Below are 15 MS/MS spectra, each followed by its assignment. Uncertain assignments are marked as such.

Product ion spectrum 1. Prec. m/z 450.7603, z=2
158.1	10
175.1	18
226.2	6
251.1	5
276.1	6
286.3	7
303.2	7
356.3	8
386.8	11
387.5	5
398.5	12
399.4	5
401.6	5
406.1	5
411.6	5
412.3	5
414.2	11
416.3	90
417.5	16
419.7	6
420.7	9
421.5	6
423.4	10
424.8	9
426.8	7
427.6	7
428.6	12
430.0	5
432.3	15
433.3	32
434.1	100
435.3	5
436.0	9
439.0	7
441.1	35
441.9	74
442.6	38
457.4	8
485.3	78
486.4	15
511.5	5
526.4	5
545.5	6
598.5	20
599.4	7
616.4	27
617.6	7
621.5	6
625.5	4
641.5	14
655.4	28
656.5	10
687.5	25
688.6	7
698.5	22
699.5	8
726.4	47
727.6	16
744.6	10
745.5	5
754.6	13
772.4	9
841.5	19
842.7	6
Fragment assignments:
* 158.1 = y(1)-NH3+
* 175.1 = y(1)+
* 303.2 = y(3)+
* 356.3 = b(3)+
* 416.3 = y(4)+
* 441.9 = prec-H2O++
* 485.3 = b(4)+
* 486.4 = b(4)+ iso1
* 545.5 = y(5)+
* 616.4 = y(6)+
* 617.6 = y(6)+ iso1
* 655.4 = b(6)+
* 656.5 = b(6)+ iso1
* 687.5 = y(7)+
* 688.6 = y(7)+ iso1
* 726.4 = b(7)+
* 727.6 = b(7)+ iso1
Interpretation: (+57.02)-RAAELGAR
Match confidence: medium, 65%

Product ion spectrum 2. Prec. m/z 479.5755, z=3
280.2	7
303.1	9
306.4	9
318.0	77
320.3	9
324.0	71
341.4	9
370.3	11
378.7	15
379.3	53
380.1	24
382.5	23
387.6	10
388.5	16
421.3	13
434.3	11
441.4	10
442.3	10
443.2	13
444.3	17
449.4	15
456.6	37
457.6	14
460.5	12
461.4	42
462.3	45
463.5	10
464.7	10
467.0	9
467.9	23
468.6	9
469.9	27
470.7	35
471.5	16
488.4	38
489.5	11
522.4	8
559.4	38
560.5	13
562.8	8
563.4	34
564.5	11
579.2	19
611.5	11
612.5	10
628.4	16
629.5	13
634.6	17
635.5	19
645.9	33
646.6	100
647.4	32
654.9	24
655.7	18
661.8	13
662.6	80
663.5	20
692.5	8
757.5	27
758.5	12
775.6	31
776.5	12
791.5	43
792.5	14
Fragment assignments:
* 280.2 = y(4)++
* 320.3 = b(2)+
* 324.0 = y(5)++
* 341.4 = y(2)+
* 388.5 = y(6)++
* 421.3 = a(3)+
* 449.4 = b(3)+
* 488.4 = y(3)+
* 489.5 = y(3)+ iso1
* 559.4 = y(4)+ or y(10)++
* 563.4 = b(5)+
* 564.5 = b(5)+ iso1
* 628.4 = y(5)-H2O+ or y(11)-H2O++
* 645.9 = b(11)++
* 646.6 = y(5)+
* 647.4 = y(5)+ iso1
* 662.6 = b(6)+
* 663.5 = b(6)+ iso1
* 775.6 = y(6)+
* 776.5 = y(6)+ iso1
* 791.5 = b(7)+
* 792.5 = b(7)+ iso1
Interpretation: YREGGVESAFH(+57.02)K
Match confidence: fairly high, 90%

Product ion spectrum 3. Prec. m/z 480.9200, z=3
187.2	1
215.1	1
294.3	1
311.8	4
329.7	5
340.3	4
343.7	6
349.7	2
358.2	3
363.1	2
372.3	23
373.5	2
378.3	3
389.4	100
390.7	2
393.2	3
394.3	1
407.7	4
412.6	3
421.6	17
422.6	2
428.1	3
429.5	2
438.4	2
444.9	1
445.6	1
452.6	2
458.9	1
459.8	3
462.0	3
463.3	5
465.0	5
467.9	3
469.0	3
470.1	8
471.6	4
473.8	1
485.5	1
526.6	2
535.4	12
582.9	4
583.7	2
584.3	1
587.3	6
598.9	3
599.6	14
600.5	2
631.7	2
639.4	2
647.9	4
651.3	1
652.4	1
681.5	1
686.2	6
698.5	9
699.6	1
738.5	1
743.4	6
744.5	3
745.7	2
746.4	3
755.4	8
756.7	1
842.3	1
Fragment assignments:
* 343.7 = b(6)++
* 349.7 = y(6)++
* 372.3 = y(3)+ or b(7)++
* 378.3 = y(7)++
* 421.6 = b(8)++
* 428.1 = y(8)++
* 535.4 = b(10)++
* 587.3 = b(5)+
* 599.6 = y(5)+
* 600.5 = y(5)+ iso1
* 686.2 = b(6)+
* 698.5 = y(6)+
* 699.6 = y(6)+ iso1
* 743.4 = b(7)+
* 744.5 = b(7)+ iso1
* 755.4 = y(7)+
Interpretation: (+57.02)-AHSSM(+15.99)VGVNLPQK
Match confidence: low, 40%
Alternatives: AH(+57.02)SSM(+15.99)VGVNLPQK (very low, 30%)
The peaks do not settle the modification site.

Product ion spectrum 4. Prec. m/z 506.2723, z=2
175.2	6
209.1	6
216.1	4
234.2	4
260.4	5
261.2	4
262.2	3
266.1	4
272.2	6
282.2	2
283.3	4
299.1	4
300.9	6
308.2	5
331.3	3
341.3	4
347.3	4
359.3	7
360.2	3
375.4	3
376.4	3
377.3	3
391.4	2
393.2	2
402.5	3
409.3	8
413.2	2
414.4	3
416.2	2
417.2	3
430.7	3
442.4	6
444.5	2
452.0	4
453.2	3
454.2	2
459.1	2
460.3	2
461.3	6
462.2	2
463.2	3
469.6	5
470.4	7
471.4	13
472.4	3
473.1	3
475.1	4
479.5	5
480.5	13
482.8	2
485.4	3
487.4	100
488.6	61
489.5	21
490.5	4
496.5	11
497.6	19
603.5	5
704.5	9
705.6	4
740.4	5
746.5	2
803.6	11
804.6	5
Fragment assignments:
* 175.2 = y(1)+
* 209.1 = b(2)+
* 272.2 = y(2)+
* 308.2 = b(3)+
* 497.6 = prec-H2O++
* 704.5 = y(5)+
* 705.6 = y(5)+ iso1
* 740.4 = b(6)+
* 803.6 = y(6)+
* 804.6 = y(6)+ iso1
Interpretation: AHVTH(+57.02)HPR
Match confidence: medium, 65%
Alternatives: AHVTHH(+57.02)PR (very low, 10%)
The peaks do not settle the modification site.

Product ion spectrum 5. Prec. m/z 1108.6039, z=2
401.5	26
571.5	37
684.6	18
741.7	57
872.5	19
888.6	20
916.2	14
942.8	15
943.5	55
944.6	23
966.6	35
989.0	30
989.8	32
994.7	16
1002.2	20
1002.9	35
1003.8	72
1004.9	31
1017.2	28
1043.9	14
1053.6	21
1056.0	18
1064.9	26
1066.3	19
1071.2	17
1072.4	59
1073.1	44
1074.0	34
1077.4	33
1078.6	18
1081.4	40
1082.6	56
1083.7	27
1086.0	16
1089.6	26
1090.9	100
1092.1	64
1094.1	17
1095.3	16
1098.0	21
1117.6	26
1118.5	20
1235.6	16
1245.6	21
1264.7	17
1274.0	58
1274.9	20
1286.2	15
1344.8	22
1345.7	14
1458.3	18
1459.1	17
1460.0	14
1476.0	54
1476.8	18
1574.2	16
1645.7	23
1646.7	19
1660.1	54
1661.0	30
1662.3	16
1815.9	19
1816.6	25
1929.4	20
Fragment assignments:
* 401.5 = y(3)+
* 571.5 = y(5)+
* 684.6 = y(6)+
* 741.7 = y(7)+
* 872.5 = b(8)+
* 888.6 = y(8)+
* 943.5 = b(9)+
* 944.6 = b(9)+ iso1
* 1002.9 = y(9)+
* 1274.0 = y(12)+
* 1274.9 = y(12)+ iso1
* 1459.1 = y(14)+
* 1460.0 = y(14)+ iso1
* 1476.0 = b(14)+
* 1476.8 = b(14)+ iso1
* 1660.1 = y(16)+
* 1661.0 = y(16)+ iso1
Interpretation: (+57.02)-DLTAVSNNAGVDNFGLGLLLR
Match confidence: low, 55%

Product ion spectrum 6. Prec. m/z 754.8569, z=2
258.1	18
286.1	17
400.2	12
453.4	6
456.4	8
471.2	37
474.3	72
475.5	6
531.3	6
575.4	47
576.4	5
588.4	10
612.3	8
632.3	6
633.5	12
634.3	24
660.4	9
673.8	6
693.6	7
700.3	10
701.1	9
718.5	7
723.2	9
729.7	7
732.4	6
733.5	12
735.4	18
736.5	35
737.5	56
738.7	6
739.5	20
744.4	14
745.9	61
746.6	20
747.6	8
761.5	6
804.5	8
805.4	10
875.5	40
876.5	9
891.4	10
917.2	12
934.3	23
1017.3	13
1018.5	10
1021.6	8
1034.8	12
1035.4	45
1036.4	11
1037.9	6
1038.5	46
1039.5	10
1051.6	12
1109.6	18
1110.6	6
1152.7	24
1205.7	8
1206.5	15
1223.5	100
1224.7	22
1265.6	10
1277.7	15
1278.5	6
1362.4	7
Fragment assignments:
* 258.1 = a(2)+ or y(2)-H2O+
* 286.1 = b(2)+
* 400.2 = b(3)+
* 453.4 = b(4)-H2O+
* 471.2 = b(4)+
* 474.3 = y(4)+
* 475.5 = y(4)+ iso1
* 575.4 = y(5)+
* 576.4 = y(5)+ iso1
* 612.3 = y(11)++
* 634.3 = b(5)+
* 744.4 = y(7)-NH3+
* 745.9 = prec-H2O++
* 761.5 = y(7)+
* 805.4 = b(7)+
* 875.5 = y(8)+
* 876.5 = y(8)+ iso1
* 934.3 = b(8)+
* 1017.3 = b(9)-H2O+
* 1021.6 = y(9)-NH3+
* 1035.4 = b(9)+
* 1036.4 = b(9)+ iso1
* 1038.5 = y(9)+
* 1039.5 = y(9)+ iso1
* 1109.6 = y(10)+
* 1110.6 = y(10)+ iso1
* 1206.5 = y(11)-NH3+
* 1223.5 = y(11)+
* 1224.7 = y(11)+ iso1
Interpretation: (+57.02)-DINAYNGETPTEK
Match confidence: medium, 70%

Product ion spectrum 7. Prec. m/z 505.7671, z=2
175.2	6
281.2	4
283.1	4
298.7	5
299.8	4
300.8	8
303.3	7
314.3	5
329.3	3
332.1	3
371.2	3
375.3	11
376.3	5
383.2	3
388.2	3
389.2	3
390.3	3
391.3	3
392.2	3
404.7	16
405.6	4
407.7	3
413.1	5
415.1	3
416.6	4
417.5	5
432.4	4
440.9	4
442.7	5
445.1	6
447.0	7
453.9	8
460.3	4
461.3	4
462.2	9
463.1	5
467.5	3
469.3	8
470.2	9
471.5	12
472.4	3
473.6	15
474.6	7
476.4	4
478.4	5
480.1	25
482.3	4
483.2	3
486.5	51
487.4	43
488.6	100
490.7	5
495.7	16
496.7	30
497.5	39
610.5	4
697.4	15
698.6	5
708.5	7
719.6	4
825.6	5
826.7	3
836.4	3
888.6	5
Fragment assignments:
* 175.2 = y(1)+
* 303.3 = y(2)+
* 314.3 = b(3)+
* 383.2 = b(4)-H2O+
* 496.7 = prec-H2O++
* 610.5 = y(4)+
* 697.4 = y(5)+
* 698.6 = y(5)+ iso1
* 708.5 = b(6)+
* 825.6 = y(6)+
* 826.7 = y(6)+ iso1
Interpretation: NAQSIH(+57.02)QR
Match confidence: medium, 75%

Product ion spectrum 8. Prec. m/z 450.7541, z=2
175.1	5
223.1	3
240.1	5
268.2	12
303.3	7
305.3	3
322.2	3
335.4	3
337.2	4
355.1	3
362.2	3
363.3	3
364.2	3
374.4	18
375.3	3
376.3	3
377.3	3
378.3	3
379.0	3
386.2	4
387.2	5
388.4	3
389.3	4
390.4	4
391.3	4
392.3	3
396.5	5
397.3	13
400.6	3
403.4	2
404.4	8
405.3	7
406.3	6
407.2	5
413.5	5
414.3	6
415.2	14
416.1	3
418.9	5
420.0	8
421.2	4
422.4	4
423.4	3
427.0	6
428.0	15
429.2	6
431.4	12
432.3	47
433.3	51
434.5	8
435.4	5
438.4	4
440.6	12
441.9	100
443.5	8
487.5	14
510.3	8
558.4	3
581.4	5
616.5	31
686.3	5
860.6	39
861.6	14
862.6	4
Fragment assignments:
* 268.2 = b(2)-NH3+
* 303.3 = y(2)+
* 374.4 = y(3)+
* 375.3 = y(3)+ iso1
* 386.2 = a(3)+
* 397.3 = b(3)-NH3+
* 414.3 = b(3)+
* 441.9 = prec-H2O++
* 487.5 = y(4)+
* 581.4 = b(5)-NH3+
* 616.5 = y(5)+
Interpretation: (+57.02)-QVEIAQR
Match confidence: low, 40%

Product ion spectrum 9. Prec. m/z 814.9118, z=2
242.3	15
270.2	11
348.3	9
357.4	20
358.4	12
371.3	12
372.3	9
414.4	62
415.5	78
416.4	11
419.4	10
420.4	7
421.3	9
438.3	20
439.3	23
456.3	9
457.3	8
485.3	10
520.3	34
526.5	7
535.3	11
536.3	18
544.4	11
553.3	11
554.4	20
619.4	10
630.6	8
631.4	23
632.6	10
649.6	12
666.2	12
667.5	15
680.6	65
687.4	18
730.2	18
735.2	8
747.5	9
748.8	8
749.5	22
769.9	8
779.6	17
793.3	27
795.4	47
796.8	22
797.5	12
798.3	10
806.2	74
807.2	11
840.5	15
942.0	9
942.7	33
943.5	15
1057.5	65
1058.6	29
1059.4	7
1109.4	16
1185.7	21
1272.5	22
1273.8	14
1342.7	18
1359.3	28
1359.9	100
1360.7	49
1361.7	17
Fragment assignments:
* 242.3 = a(2)+
* 270.2 = b(2)+
* 348.3 = y(3)+
* 357.4 = b(3)+
* 419.4 = y(4)+
* 520.3 = y(5)+
* 544.4 = a(5)+
* 554.4 = b(5)-H2O+
* 619.4 = y(6)+
* 680.6 = y(12)++
* 687.4 = b(6)+
* 730.2 = y(13)++
* 779.6 = y(7)+
* 806.2 = prec-H2O++
* 942.7 = y(8)+
* 943.5 = y(8)+ iso1
* 1057.5 = y(9)+
* 1058.6 = y(9)+ iso1
* 1109.4 = b(9)+
* 1185.7 = y(10)+
* 1272.5 = y(11)+
* 1342.7 = y(12)-NH3+
* 1359.9 = y(12)+
* 1360.7 = y(12)+ iso1
Interpretation: (+57.02)-IVSSKDYC(+57.02)VTANSK
Match confidence: fairly high, 85%

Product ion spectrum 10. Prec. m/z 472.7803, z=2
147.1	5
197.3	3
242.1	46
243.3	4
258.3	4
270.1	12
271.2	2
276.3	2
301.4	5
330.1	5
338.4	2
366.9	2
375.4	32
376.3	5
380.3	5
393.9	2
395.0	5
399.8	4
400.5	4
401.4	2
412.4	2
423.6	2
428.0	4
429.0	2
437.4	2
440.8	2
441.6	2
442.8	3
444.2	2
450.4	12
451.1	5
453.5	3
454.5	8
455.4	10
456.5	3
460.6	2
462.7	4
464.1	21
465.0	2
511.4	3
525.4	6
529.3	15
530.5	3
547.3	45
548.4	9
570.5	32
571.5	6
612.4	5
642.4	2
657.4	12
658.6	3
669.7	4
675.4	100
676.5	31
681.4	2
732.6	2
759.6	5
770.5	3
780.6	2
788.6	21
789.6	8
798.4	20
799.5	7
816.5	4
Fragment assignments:
* 147.1 = y(1)+
* 242.1 = a(2)+
* 258.3 = y(2)-H2O+
* 270.1 = b(2)+
* 375.4 = y(3)+
* 376.3 = y(3)+ iso1
* 380.3 = b(3)-H2O+
* 455.4 = b(4)+
* 456.5 = b(4)+ iso1
* 464.1 = prec-H2O++
* 529.3 = y(5)-H2O+
* 547.3 = y(5)+
* 548.4 = y(5)+ iso1
* 570.5 = b(5)+
* 571.5 = b(5)+ iso1
* 657.4 = y(6)-H2O+
* 658.6 = y(6)-H2O+ iso1
* 675.4 = y(6)+
* 676.5 = y(6)+ iso1
* 780.6 = b(7)-H2O+
* 788.6 = y(7)+
* 789.6 = y(7)+ iso1
* 798.4 = b(7)+
* 799.5 = b(7)+ iso1
Interpretation: (+57.02)-VLKGDVEK
Match confidence: fairly high, 85%

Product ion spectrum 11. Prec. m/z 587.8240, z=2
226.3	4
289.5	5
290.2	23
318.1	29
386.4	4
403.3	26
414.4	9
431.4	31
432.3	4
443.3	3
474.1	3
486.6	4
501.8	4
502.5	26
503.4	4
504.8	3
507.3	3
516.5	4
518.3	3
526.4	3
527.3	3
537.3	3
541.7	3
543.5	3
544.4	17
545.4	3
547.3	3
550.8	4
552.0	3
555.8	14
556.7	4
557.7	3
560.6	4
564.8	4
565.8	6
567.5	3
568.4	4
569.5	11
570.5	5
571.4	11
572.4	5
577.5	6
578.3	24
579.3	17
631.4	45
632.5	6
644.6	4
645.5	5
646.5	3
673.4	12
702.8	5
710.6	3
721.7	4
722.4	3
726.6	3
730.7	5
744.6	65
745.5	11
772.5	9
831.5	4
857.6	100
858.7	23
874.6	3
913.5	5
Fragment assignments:
* 290.2 = a(2)+
* 403.3 = y(3)+ or a(3)+
* 431.4 = b(3)+
* 432.3 = b(3)+ iso1
* 502.5 = y(4)+
* 503.4 = y(4)+ iso1
* 516.5 = a(4)+
* 526.4 = b(4)-H2O+
* 544.4 = b(4)+
* 545.4 = b(4)+ iso1
* 631.4 = y(5)+
* 632.5 = y(5)+ iso1
* 673.4 = b(5)+
* 744.6 = y(6)+
* 745.5 = y(6)+ iso1
* 772.5 = b(6)+
* 857.6 = y(7)+
* 858.7 = y(7)+ iso1
Interpretation: (+57.02)-M(+15.99)ILLEVNNR
Match confidence: medium, 70%

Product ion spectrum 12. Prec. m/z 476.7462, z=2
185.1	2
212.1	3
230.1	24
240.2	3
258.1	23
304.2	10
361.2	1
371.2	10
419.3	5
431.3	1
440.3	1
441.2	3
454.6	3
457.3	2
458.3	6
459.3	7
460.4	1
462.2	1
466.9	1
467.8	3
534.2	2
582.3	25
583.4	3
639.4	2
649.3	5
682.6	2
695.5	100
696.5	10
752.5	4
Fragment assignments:
* 230.1 = a(2)+
* 240.2 = b(2)-H2O+
* 258.1 = b(2)+
* 304.2 = y(2)+
* 371.2 = b(3)+
* 419.3 = y(3)+
* 467.8 = prec-H2O++
* 582.3 = y(4)+
* 583.4 = y(4)+ iso1
* 649.3 = b(5)+
* 695.5 = y(5)+
* 696.5 = y(5)+ iso1
Interpretation: (+57.02)-SILYDER
Match confidence: medium, 65%

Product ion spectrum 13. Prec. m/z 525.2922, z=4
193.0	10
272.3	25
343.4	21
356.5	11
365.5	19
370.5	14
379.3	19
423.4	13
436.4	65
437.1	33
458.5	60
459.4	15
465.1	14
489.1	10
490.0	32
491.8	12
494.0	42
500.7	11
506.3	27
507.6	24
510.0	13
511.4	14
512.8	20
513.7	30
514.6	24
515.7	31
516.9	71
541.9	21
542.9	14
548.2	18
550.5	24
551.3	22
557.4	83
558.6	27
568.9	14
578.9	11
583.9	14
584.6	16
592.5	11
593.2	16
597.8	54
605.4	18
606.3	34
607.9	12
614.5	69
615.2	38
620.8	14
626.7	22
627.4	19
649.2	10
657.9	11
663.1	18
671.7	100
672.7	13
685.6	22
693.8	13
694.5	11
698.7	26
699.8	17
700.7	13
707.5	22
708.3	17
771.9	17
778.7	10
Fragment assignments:
* 272.3 = y(2)+
* 379.3 = b(6)++
* 436.4 = b(7)++ or y(7)++
* 458.5 = y(3)+
* 459.4 = y(3)+ iso1
* 494.0 = y(8)++
* 550.5 = y(9)++
* 557.4 = y(4)+
* 614.5 = y(10)++ or b(10)++
* 657.9 = b(11)++
* 671.7 = y(11)++
* 685.6 = y(5)+
* 707.5 = b(12)++
* 771.9 = b(13)++
* 778.7 = y(13)++
Interpretation: GYKH(+57.02)TLNQIDSVKVWPR
Match confidence: low, 40%
Alternatives: (+57.02)-GYKHTLNQIDSVKVWPR (very low, 30%)
The peaks do not settle the modification site.

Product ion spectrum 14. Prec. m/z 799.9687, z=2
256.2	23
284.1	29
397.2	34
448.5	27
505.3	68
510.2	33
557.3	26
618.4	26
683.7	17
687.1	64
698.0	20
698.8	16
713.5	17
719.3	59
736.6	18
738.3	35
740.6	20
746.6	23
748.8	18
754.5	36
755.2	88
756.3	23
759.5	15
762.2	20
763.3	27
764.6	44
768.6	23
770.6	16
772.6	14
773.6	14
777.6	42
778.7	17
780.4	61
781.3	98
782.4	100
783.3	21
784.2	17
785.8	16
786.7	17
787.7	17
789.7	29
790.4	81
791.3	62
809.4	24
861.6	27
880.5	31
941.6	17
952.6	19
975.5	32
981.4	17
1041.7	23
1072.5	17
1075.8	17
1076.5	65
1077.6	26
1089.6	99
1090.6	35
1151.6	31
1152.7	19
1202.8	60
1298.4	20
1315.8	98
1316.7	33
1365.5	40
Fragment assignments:
* 256.2 = a(2)+
* 284.1 = b(2)+
* 397.2 = b(3)+
* 505.3 = y(5)+
* 510.2 = b(4)+
* 618.4 = y(6)+
* 719.3 = y(7)+
* 738.3 = b(6)+
* 790.4 = y(8)+
* 809.4 = b(7)+
* 861.6 = y(9)+
* 880.5 = b(8)+
* 975.5 = y(10)+
* 981.4 = b(9)+
* 1072.5 = y(11)-NH3+
* 1076.5 = b(10)-H2O+
* 1089.6 = y(11)+
* 1090.6 = y(11)+ iso1
* 1151.6 = b(11)+
* 1152.7 = b(11)+ iso1
* 1202.8 = y(12)+
* 1315.8 = y(13)+
* 1316.7 = y(13)+ iso1
Interpretation: (+57.02)-LLLINNAATLGDVSK
Match confidence: medium, 65%

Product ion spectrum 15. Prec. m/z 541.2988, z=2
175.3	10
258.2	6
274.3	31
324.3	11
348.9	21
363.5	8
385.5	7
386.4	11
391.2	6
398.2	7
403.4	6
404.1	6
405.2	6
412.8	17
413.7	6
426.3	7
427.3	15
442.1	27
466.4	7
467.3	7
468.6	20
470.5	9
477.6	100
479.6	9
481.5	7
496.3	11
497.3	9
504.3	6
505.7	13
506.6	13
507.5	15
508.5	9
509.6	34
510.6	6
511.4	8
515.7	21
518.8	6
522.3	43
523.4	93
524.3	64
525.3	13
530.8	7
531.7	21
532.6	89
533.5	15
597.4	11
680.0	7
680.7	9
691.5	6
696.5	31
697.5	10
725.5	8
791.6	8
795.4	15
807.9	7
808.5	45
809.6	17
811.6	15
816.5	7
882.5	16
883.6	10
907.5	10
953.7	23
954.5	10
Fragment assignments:
* 175.3 = y(1)+
* 274.3 = y(2)+
* 348.9 = y(5)++
* 386.4 = b(4)+
* 403.4 = y(3)+
* 442.1 = y(7)++
* 467.3 = b(5)-H2O+
* 477.6 = y(8)++
* 532.6 = prec-H2O++
* 597.4 = y(4)+
* 696.5 = y(5)+
* 697.5 = y(5)+ iso1
* 791.6 = b(7)-NH3+
* 808.5 = b(7)+
* 809.6 = b(7)+ iso1
* 811.6 = y(6)+
* 882.5 = y(7)+
* 883.6 = y(7)+ iso1
* 907.5 = b(8)+
* 953.7 = y(8)+
Interpretation: KAADVH(+57.02)EVR
Match confidence: medium, 70%

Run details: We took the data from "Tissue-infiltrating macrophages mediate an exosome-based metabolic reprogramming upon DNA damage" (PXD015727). The sample was taken from Mus musculus. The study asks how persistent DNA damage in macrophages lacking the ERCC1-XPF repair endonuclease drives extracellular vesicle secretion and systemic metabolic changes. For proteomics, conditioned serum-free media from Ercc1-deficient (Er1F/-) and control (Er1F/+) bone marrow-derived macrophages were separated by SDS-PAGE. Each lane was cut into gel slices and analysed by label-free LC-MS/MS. Protease for the digest: trypsin. Acquisition instrument: LTQ Orbitrap. Fragment tolerance: 0.5 m/z.